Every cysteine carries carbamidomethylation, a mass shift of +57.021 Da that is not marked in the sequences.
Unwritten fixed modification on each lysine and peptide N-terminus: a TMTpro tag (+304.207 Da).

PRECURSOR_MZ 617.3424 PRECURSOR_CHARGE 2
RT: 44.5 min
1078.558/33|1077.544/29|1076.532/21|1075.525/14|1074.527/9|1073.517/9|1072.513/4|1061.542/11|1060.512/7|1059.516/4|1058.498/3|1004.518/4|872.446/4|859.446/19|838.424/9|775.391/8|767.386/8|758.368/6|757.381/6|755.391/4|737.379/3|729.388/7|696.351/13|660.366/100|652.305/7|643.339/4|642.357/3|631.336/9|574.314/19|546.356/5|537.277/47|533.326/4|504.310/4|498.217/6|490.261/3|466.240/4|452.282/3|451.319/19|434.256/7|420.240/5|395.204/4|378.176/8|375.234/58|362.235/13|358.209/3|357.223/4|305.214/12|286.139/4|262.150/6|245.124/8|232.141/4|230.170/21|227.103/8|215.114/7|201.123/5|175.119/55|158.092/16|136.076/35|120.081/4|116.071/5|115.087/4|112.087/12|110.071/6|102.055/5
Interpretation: GPN(deam)GLDLSR
P(correct): 0.99
Formula: C46[13C]7H89N13[15N]2O18 | Monoisotopic mass: 1232.6686 Da | Precursor mass error: +1.4 ppm | Share of listed intensity explained: 48% | Backbone bonds with an ion: 8 of 8 | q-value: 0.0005 | Protein match: Photosystem II CP43 reaction center protein (psbC, P56778) | Protein positions: 371-379 | Protein's organism: Arabidopsis thaliana | Order not shown by the fragments: none
Peak annotations: [(175.119, "y1"), (262.150, "y2"), (375.234, "y3"), (490.261, "y4"), (660.366, "y6"), (775.391, "y7"), (872.446, "y8"), (362.235, "b1"), (574.314, "b3"), (631.336, "b4"), (859.446, "b6"), (158.092, "y1-NH3"), (245.124, "y2-NH3"), (357.223, "y3-H2O"), (358.209, "y3-NH3"), (642.357, "y6-H2O"), (643.339, "y6-NH3"), (757.381, "y7-H2O"), (758.368, "y7-NH3"), (201.123, "int LS"), (286.139, "int N(deam)GL"), (498.217, "int PN(deam)GLD"), (112.087, "immonium R-NH3"), (305.214, "tag ion")]

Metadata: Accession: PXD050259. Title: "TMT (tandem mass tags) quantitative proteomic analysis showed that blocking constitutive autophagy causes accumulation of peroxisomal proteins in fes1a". Source species: Arabidopsis thaliana. Conditions of this sample: material: seedlings; medium: MS solid medium. The peptides come from proteins digested with trypsin. MS instrument: Q Exactive HF | fragmentation: HCD.